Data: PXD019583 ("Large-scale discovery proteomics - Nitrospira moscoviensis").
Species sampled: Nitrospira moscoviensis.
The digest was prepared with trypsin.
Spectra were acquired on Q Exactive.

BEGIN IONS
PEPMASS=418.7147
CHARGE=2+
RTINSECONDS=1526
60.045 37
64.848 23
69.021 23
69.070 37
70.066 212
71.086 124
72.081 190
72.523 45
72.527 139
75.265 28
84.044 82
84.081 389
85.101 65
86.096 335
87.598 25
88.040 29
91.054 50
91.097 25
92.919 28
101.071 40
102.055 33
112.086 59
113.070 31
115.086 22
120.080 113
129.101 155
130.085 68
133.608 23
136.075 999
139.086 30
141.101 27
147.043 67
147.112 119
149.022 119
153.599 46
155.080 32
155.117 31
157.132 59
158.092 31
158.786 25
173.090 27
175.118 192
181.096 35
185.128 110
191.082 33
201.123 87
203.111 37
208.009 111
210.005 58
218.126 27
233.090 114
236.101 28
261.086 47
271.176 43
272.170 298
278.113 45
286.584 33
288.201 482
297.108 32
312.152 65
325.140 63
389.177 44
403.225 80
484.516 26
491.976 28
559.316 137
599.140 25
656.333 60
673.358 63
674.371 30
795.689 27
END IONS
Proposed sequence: YNGVDLR - confident
Formula: C36H57N11O12; Calculated mass: 835.4188 Da; Error: -4.7 ppm; Share of listed intensity explained: 43%; Protein's organism: Nitrospira moscoviensis; Measured neutral mass: 835.415 Da
Peak annotations: 175.118 (y_1), 288.201 (y_2), 403.225 (y_3), 559.316 (y_5), 673.358 (y_6), 278.113 (b_2), 158.092 (y_1-17), 271.176 (y_2-17), 656.333 (y_6-17), 261.086 (b_2-17), 72.081 (immonium V), 86.096 (immonium L/I), 88.040 (immonium D), 112.086 (immonium R-17), 136.075 (immonium Y)